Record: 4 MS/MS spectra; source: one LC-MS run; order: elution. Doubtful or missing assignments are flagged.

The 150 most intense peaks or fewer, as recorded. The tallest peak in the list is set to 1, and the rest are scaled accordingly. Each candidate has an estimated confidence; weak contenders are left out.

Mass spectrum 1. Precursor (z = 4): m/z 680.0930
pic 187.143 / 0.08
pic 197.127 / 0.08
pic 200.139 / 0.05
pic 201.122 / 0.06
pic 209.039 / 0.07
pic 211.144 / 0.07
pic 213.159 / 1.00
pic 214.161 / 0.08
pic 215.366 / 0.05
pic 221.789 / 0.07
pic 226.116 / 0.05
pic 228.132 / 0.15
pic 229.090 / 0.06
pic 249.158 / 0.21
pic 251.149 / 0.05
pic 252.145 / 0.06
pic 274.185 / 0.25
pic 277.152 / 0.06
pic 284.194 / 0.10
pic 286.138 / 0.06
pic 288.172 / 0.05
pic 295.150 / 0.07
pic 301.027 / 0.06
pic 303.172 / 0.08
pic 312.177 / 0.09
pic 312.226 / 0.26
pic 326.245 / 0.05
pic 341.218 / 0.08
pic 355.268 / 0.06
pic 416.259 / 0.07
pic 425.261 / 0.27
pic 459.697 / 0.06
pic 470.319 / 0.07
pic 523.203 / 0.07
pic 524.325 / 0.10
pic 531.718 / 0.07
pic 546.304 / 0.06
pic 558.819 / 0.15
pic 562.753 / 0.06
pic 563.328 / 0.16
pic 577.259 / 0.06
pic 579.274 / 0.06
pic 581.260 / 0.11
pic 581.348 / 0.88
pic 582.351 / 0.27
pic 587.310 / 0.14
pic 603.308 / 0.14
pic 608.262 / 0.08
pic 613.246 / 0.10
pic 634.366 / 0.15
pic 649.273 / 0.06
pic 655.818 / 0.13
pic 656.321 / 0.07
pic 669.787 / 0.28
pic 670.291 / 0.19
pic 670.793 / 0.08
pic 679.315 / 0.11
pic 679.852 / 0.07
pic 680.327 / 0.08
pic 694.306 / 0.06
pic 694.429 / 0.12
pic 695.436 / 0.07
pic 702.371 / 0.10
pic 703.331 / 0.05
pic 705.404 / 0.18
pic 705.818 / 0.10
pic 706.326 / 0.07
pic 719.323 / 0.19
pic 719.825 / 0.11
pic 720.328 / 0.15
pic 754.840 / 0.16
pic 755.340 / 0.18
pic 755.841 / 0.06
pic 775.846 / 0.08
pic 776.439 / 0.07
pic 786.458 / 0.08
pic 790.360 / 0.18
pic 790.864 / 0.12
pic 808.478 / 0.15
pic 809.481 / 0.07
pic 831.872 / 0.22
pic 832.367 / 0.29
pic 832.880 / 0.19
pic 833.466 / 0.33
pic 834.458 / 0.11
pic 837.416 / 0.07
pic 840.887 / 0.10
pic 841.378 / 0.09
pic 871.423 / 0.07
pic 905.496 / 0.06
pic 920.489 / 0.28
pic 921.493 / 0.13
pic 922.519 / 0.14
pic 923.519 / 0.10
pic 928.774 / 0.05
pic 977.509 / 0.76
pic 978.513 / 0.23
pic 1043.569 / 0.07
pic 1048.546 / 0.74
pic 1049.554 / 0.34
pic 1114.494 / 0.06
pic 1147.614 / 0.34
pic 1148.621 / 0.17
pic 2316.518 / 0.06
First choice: IYQDAHGETHADVAATLNNLGVLHR as its M+2 isotope
Chance of being right: 0.99
Chemical formula: C117H183N37O38
Fragment annotation: [(249.158, "a(2)"), (277.152, "b(2)"), (286.138, "int(ADV)"), (295.150, "y(2)-17"), (312.177, "y(2)"), (425.261, "y(3)"), (524.325, "y(4)"), (581.348, "y(5)"), (582.351, "y(5)+i"), (669.787, "b(12)^2"), (670.291, "b(12)^2+i"), (670.793, "b(12)^2+2i"), (694.429, "y(6)"), (695.436, "y(6)+i"), (719.323, "b(13)^2"), (719.825, "b(13)^2+i"), (720.328, "b(13)^2+2i"), (754.840, "b(14)^2"), (755.340, "b(14)^2+i"), (755.841, "b(14)^2+2i"), (790.360, "b(15)^2"), (790.864, "b(15)^2+i"), (808.478, "y(7)"), (809.481, "y(7)+i"), (831.872, "b(16)-18^2"), (832.367, "b(16)-17^2"), (840.887, "b(16)^2"), (905.496, "y(8)-17"), (922.519, "y(8)"), (923.519, "y(8)+i")]

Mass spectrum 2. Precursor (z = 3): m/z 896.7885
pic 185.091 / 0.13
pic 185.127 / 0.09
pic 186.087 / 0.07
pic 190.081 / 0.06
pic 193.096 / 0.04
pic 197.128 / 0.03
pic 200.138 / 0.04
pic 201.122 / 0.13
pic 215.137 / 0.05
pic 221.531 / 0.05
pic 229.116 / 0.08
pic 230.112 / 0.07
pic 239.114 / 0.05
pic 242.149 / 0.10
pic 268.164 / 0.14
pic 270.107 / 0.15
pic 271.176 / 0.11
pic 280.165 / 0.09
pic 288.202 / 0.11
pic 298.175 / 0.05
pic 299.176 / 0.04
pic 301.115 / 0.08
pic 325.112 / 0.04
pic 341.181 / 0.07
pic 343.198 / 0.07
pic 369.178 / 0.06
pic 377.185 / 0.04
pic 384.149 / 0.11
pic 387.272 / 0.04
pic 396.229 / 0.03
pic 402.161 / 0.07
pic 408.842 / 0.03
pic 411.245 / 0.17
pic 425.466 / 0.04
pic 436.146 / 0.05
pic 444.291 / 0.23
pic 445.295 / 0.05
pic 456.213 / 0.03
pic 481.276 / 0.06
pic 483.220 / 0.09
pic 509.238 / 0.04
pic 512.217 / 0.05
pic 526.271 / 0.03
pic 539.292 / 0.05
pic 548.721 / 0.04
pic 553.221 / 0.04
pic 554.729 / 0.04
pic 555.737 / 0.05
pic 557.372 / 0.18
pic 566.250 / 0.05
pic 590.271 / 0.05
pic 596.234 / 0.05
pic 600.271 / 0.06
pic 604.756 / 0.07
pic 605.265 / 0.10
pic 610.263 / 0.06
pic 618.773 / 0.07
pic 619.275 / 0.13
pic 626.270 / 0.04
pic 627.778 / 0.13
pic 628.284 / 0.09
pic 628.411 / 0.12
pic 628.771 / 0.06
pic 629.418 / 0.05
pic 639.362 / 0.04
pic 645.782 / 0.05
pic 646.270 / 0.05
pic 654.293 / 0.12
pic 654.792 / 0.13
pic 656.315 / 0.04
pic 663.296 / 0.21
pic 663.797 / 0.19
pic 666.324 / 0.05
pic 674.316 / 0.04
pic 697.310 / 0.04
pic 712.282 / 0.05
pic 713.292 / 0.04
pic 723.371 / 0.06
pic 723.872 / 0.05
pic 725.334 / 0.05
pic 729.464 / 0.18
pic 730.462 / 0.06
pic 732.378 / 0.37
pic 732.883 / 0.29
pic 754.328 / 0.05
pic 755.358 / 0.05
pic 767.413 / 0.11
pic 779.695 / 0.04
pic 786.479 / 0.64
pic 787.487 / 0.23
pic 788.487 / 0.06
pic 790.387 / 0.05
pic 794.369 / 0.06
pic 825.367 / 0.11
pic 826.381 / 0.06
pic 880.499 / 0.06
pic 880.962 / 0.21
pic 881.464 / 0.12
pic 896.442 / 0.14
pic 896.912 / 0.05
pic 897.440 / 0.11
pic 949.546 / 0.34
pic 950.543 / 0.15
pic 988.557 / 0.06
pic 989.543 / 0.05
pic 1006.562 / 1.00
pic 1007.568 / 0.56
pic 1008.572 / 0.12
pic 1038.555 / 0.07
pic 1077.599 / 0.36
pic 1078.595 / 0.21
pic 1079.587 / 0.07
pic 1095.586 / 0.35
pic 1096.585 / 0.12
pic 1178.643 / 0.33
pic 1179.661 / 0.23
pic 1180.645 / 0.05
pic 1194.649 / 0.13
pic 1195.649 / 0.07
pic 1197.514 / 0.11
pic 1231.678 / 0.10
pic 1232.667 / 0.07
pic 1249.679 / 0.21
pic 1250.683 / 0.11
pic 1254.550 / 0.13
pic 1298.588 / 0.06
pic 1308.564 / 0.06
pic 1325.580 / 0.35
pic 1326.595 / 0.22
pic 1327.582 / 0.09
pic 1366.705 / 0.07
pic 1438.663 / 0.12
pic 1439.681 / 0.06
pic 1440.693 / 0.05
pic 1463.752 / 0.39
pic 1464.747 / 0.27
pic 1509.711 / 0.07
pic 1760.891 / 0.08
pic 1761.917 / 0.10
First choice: DGQTVLTHC(cam)NAGALATAGYGTALGVIR as its M+1 isotope
Chance of being right: 0.99
Chemical formula: C114H187N35O38S
Fragment annotation: [(185.127, "int(AL)"), (186.087, "int(GQ)"), (197.128, "int(LT-18)"), (201.122, "int(TV)"), (215.137, "int(LT)"), (230.112, "int(QT)"), (239.114, "int(TH)"), (242.149, "int(GAL)"), (271.176, "y(2)-17"), (288.202, "y(2)"), (301.115, "b(3)"), (343.198, "int(GTAL)"), (384.149, "b(4)-18"), (387.272, "y(3)"), (402.161, "b(4)"), (444.291, "y(4)"), (445.295, "y(4)+i"), (483.220, "b(5)-18"), (557.372, "y(5)"), (590.271, "b(11)-18^2"), (618.773, "b(12)-18^2"), (619.275, "b(12)-17^2"), (627.778, "b(12)^2"), (628.284, "b(12)^2+i"), (628.411, "y(6)"), (629.418, "y(6)+i"), (654.293, "b(13)-18^2"), (654.792, "b(13)-17^2"), (663.296, "b(13)^2"), (663.797, "b(13)^2+i"), (729.464, "y(7)"), (730.462, "y(7)+i"), (755.358, "b(15)^2"), (786.479, "y(8)"), (787.487, "y(8)+i"), (788.487, "y(8)+2i"), (949.546, "y(9)"), (950.543, "y(9)+i"), (988.557, "y(10)-18"), (989.543, "y(10)-17"), (1006.562, "y(10)"), (1007.568, "y(10)+i"), (1008.572, "y(10)+2i"), (1077.599, "y(11)"), (1078.595, "y(11)+i"), (1178.643, "y(12)"), (1197.514, "b(11)"), (1231.678, "y(13)-18"), (1249.679, "y(13)"), (1250.683, "y(13)+i"), (1254.550, "b(12)"), (1308.564, "b(13)-17"), (1325.580, "b(13)"), (1438.663, "b(14)"), (1509.711, "b(15)")]

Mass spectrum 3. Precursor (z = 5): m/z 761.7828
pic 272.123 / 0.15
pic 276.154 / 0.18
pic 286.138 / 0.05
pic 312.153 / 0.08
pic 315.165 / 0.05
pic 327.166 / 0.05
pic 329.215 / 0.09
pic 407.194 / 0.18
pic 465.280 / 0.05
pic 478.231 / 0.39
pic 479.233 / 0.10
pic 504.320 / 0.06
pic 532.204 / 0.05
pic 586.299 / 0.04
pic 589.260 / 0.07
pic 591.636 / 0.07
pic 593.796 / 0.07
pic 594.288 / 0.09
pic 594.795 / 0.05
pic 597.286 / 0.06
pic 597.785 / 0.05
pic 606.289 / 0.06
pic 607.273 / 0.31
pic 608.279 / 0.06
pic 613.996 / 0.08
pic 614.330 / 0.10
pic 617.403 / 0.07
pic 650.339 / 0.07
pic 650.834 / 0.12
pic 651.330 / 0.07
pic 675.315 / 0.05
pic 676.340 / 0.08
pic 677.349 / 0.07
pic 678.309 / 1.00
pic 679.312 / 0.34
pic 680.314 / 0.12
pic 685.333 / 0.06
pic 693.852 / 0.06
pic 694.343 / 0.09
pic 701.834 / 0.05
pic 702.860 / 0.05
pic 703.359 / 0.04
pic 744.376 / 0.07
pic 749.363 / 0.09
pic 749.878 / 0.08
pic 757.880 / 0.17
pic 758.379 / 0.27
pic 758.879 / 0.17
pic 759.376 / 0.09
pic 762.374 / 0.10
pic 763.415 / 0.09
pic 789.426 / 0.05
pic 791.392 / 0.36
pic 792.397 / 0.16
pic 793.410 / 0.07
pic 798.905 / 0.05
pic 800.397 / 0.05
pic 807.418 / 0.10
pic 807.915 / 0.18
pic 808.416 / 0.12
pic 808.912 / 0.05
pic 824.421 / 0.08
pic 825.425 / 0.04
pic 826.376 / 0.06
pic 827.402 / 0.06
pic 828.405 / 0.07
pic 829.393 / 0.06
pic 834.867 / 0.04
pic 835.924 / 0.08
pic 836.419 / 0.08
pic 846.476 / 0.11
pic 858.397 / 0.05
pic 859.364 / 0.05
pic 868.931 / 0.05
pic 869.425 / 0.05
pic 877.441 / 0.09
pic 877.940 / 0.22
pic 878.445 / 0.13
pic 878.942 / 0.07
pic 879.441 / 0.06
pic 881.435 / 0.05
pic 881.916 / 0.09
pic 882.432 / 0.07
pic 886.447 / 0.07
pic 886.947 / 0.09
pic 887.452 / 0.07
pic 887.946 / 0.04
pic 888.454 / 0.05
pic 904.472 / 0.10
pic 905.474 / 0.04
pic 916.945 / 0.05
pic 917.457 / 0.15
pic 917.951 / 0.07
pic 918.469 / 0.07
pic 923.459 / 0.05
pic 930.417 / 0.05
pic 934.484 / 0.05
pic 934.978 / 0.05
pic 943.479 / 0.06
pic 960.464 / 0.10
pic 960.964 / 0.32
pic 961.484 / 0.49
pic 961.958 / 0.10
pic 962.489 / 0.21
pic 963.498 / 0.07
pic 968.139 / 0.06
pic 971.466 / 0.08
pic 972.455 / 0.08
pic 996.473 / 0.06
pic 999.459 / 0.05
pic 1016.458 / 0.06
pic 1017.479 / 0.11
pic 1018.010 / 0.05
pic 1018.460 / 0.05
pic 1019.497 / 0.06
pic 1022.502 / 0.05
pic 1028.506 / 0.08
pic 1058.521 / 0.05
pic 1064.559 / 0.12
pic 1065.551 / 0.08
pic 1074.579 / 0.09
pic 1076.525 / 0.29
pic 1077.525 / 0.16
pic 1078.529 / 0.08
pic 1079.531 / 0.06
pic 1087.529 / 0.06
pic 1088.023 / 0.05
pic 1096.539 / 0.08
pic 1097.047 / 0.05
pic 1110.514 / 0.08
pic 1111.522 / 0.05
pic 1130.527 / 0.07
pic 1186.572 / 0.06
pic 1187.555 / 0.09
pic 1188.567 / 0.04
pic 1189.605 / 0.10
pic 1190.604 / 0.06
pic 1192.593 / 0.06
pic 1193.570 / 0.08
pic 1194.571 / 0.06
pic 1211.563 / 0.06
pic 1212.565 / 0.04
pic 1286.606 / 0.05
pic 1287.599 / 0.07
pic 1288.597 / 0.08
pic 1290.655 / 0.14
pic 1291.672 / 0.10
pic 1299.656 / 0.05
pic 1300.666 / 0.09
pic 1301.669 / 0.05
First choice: LSKPC(cam)QNKTEISQVGTISAN(deam)NDKTIGDLIAEAMEK
Chance of being right: 0.60
Not ruled out: LSKPC(cam)QNKTEISQVGTISANN(deam)DKTIGDLIAEAMEK [0.30]
Too few site-determining ions to place the modification firmly.
Fragment annotation for the first candidate: [(272.123, "int(AEA)"), (276.154, "y(2)"), (286.138, "int(IGD)"), (315.165, "int(SQV)"), (329.215, "b(3)"), (407.194, "y(3)"), (478.231, "y(4)"), (479.233, "y(4)+i"), (586.299, "b(5)"), (589.260, "y(5)-18"), (593.796, "b(10)^2"), (607.273, "y(5)"), (608.279, "y(5)+i"), (650.339, "b(11)^2"), (678.309, "y(6)"), (679.312, "y(6)+i"), (680.314, "y(6)+2i"), (685.333, "b(12)-17^2"), (693.852, "b(12)^2"), (749.363, "b(13)-17^2"), (757.880, "b(13)^2"), (758.379, "p-17^5"), (791.392, "y(7)"), (792.397, "y(7)+i"), (798.905, "b(14)-17^2"), (807.418, "b(14)^2"), (807.915, "b(14)^2+i"), (808.416, "b(14)^2+2i"), (808.912, "b(14)^2+3i"), (824.421, "y(15)^2"), (827.402, "b(15)-17^2"), (828.405, "b(7)"), (835.924, "b(15)^2"), (836.419, "b(15)^2+i"), (877.441, "b(16)-18^2"), (877.940, "b(16)-17^2"), (878.445, "b(16)-17^2+i"), (878.942, "b(16)-17^2+2i"), (879.441, "b(16)-17^2+3i"), (881.916, "y(16)^2"), (886.447, "b(16)^2"), (886.947, "b(16)^2+i"), (887.452, "b(16)^2+2i"), (887.946, "b(16)^2+3i"), (904.472, "y(8)"), (905.474, "y(8)+i"), (917.457, "y(17)^2"), (917.951, "y(17)^2+i"), (934.484, "b(17)-17^2"), (934.978, "b(17)-17^2+i"), (960.964, "y(18)^2"), (1019.497, "y(9)"), (1058.521, "y(10)-18"), (1076.525, "y(10)"), (1077.525, "y(10)+i"), (1078.529, "y(10)+2i"), (1079.531, "y(10)+3i"), (1087.529, "y(21)-18^2"), (1088.023, "y(21)-18^2+i"), (1096.539, "y(21)^2"), (1097.047, "y(21)^2+i"), (1186.572, "b(10)"), (1189.605, "y(11)"), (1190.604, "y(11)+i"), (1290.655, "y(12)"), (1299.656, "b(11)")]

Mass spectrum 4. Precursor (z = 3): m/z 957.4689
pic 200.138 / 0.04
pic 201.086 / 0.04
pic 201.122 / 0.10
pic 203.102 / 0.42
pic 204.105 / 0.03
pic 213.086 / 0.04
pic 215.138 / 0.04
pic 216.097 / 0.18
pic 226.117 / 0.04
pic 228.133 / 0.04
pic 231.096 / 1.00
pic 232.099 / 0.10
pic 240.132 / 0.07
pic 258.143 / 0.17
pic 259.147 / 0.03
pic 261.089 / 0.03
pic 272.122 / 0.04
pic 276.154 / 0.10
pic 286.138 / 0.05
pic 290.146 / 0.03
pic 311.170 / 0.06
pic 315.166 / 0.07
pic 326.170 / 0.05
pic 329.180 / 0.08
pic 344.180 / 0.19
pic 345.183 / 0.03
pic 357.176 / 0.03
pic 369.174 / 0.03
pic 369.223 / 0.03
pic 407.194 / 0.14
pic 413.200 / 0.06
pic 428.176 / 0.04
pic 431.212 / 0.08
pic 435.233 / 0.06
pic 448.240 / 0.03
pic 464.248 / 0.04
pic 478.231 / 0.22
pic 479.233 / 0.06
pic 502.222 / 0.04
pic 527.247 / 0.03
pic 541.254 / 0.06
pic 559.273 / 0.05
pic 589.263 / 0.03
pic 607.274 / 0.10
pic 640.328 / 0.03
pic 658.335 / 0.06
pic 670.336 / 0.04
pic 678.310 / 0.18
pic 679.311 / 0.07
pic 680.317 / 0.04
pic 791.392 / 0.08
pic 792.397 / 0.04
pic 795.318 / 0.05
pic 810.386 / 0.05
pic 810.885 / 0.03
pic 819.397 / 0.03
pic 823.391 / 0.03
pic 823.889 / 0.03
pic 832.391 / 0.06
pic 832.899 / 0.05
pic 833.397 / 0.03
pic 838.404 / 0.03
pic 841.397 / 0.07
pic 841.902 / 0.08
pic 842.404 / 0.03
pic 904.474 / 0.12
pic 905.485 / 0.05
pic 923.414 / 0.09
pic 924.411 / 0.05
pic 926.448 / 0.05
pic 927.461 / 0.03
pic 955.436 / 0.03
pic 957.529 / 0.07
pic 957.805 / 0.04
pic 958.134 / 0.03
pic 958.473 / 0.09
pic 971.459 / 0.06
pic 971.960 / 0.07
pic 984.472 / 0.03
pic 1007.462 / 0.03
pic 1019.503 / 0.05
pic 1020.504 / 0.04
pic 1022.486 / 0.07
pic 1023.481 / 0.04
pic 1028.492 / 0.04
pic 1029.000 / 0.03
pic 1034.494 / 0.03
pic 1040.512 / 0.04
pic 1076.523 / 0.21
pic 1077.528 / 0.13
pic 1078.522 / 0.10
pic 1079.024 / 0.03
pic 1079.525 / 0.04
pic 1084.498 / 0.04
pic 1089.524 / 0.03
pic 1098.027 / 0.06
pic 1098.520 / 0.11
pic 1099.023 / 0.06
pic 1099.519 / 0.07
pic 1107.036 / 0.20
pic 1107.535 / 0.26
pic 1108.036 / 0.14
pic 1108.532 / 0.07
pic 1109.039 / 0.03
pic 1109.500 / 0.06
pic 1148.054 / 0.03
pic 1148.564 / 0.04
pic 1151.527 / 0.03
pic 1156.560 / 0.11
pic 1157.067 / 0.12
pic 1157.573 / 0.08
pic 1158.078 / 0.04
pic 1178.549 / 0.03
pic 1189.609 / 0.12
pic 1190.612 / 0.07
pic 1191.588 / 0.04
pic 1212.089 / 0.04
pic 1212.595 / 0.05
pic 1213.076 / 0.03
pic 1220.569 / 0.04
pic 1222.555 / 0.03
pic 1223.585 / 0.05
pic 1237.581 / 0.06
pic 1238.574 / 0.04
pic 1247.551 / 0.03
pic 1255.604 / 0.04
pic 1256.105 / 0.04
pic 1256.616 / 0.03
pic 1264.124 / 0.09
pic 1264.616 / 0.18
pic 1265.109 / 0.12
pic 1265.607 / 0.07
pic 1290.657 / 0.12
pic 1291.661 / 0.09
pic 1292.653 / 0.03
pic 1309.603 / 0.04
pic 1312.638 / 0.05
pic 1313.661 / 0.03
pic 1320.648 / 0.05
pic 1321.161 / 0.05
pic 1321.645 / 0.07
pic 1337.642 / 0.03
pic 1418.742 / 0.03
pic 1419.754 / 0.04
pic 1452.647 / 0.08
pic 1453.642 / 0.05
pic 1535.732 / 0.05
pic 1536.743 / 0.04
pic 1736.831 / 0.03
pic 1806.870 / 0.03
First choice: not identified

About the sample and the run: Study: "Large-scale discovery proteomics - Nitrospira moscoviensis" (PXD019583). Organism: Nitrospira moscoviensis. Experimental condition: run type: fraction series; strain: M-1; genome: NZ_CP011801.1; material: cells; medium: NOB mineral salts medium with nitrite; setting: membrane bioreactor, steady state; extract: soluble protein fraction, high pH reversed-phase fractionated; fraction: high pH fraction 6. The protease here was trypsin. For these measurements the instrument was Q Exactive.